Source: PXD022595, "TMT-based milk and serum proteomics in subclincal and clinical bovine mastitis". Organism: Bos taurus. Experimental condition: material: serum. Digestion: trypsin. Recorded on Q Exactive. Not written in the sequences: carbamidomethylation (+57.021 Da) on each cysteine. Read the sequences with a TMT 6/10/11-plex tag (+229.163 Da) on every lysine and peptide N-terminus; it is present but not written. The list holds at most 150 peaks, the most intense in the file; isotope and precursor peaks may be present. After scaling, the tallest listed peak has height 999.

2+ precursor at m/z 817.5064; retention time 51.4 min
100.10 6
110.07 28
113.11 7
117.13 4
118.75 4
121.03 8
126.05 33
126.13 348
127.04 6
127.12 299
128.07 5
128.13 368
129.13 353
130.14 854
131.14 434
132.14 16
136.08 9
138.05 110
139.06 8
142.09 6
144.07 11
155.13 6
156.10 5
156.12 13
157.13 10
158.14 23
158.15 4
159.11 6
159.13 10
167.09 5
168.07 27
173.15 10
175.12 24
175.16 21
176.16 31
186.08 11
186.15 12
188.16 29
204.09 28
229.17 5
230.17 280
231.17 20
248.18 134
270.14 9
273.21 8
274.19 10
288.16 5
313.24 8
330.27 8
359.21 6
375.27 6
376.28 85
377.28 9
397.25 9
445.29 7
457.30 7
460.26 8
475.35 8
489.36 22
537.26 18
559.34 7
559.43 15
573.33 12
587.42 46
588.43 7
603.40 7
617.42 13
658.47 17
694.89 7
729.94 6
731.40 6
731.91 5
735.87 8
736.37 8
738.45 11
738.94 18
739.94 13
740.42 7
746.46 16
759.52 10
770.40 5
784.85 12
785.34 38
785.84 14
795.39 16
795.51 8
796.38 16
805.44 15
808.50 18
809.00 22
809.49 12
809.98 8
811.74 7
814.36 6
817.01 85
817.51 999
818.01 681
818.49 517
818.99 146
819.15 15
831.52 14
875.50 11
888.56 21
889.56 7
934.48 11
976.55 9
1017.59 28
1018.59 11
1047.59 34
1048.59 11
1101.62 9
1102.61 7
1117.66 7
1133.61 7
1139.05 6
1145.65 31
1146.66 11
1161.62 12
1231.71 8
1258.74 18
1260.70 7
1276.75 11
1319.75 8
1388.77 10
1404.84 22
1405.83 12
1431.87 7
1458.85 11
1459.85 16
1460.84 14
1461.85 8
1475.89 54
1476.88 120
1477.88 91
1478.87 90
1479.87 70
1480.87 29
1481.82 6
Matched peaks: 376.28 y(1); 489.36 y(2); 617.42 y(3); 746.46 y(4); 875.50 y(5); 976.55 y(6); 1047.59 y(7); 587.42 b(1); 658.47 b(2); 759.52 b(3); 888.56 b(4); 1017.59 b(5); 1145.65 b(6); 573.33 b(6)(2+); 1258.74 b(7); 559.43 a(1); 1117.66 a(6); 808.50 precursor-H2O(2+); 809.00 precursor-NH3(2+); 817.51 precursor(2+); 230.17 tag ion; 126.13 reporter; 127.12 reporter; 128.13 reporter; 129.13 reporter; 130.14 reporter; 131.14 reporter; 132.14 reporter+i; 231.17 tag ion+i; 377.28 y(1)+i; 588.43 b(1)+i; 809.49 precursor-NH3(2+)+i; 818.01 precursor(2+)+i; 889.56 b(4)+i; 1018.59 b(5)+i; 1048.59 y(7)+i
Interpretation: KATEEQLK (confident, 99%)
Mods: only the fixed ones; Elemental formula: C64[13C]12H131N14[15N]3O21; Mass error: -2.2 ppm; Share of listed intensity explained: 68%; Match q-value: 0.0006; Species: Bos taurus; Measured neutral mass: 1632.998 Da; Termini: one end was not made by the enzyme